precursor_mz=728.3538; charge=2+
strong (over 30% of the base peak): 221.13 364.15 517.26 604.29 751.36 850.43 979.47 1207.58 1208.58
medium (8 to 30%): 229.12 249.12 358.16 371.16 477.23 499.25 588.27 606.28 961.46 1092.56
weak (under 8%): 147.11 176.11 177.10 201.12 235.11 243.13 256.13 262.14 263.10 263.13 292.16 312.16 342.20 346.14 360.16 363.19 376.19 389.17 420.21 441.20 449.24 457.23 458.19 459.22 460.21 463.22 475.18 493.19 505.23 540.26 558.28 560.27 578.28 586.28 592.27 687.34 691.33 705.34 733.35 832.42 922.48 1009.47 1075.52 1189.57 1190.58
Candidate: TFDLEVFSPGTDK (99%)
PTMs: none | Formula: C66H98N14O23 | Theoretical neutral mass: 1454.6929 Da | Share of listed intensity explained: 95% | Bonds covered: 11 of 12 | Species: Ferrimicrobium acidiphilum | Measured neutral mass: 1454.693 Da
Matched peaks: y1 (147.11) | internal DL-CO (201.12) | a2 (221.13) | internal DL (229.12) | internal FS (235.11) | internal LE (243.13) | b2 (249.12) | internal PGT (256.13) | y2 (262.14) | internal FD (263.10) | internal LEV (342.20) | b3-H2O (346.14) | internal DLE (358.16) | y3 (363.19) | b3 (364.15) | internal PGTD (371.16) | y7^2 (376.19) | y4 (420.21) | a4 (449.24) | internal DLEV (457.23) | b4-H2O (459.22) | internal EVFS (463.22) | b4 (477.23) | y5-H2O (499.25) | internal FDLE (505.23) | y5 (517.26) | a5 (578.28) | y6-H2O (586.28) | b5-H2O (588.27) | y6 (604.29) | b5 (606.28) | b6-H2O (687.34) | b6 (705.34) | y7-H2O (733.35) | y7 (751.36) | y8-H2O (832.42) | y8 (850.43) | y9-H2O (961.46) | y9 (979.47) | y10 (1092.56) | y11-H2O (1189.57) | y11-H2O+i (1190.58) | y11 (1207.58) | y11+i (1208.58)

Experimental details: Organism(s): Ferrimicrobium acidiphilum DSM 19497. Protease: trypsin. Instrument: Orbitrap Fusion (fragmentation by HCD).